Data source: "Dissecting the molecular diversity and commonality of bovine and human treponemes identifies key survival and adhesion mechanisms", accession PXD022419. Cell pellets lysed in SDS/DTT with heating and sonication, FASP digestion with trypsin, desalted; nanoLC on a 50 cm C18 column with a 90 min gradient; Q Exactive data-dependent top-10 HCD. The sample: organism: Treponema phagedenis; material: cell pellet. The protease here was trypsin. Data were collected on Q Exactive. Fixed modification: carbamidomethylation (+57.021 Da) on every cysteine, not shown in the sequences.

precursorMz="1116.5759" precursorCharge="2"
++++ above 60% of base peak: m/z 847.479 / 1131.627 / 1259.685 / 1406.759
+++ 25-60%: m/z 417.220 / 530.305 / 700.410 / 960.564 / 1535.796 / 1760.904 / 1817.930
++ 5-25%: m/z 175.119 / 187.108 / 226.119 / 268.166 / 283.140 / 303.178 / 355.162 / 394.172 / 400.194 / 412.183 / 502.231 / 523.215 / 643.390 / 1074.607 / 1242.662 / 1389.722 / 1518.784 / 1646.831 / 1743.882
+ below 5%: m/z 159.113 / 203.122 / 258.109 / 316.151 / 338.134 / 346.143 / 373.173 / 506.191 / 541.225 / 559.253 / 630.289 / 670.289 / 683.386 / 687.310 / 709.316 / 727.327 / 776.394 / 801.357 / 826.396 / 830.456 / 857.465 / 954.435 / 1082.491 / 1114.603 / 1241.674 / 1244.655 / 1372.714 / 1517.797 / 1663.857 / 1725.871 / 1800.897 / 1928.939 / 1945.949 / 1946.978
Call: VSVEGPQEFQGNIFGLINQR
Match probability: 0.99
PTMs: none
Chemical formula: C99H154N28O31
Theoretical neutral mass: 2231.1335 Da
Bonds covered: 18 of 19
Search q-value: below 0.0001
Source protein: Elongation factor G (fusA, A0A0B7GY56)
Location: 603-622
Precursor neutral mass: 2231.137 Da
Residues the ladder does not order: V1-S2
Labelled peaks: {"a2": 159.113, "y1": 175.119, "b2": 187.108, "int. PQ": 226.119, "int. QE": 258.109, "b3-H2O": 268.166, "int. GPQ": 283.140, "y2": 303.178, "int. SVE": 316.151, "int. PQE": 355.162, "int. SVEG": 373.173, "y3-NH3": 400.194, "int. EGPQ": 412.183, "y3": 417.220, "int. PQEF": 502.231, "y4": 530.305, "int. PQEFQ": 630.289, "y5": 643.390, "y6-NH3": 683.386, "int. PQEFQG": 687.310, "y6": 700.410, "b8": 826.396, "y7-NH3": 830.456, "y7": 847.479, "y8": 960.564, "y9": 1074.607, "y10-NH3": 1114.603, "y10": 1131.627, "y11-NH3": 1242.662, "y11": 1259.685, "y12-NH3": 1389.722, "y12": 1406.759, "y13-H2O": 1517.797, "y13-NH3": 1518.784, "y13": 1535.796, "y14-NH3": 1646.831, "y14": 1663.857, "y15-NH3": 1743.882, "y15": 1760.904, "y16-NH3": 1800.897, "y16": 1817.930, "y17": 1946.978}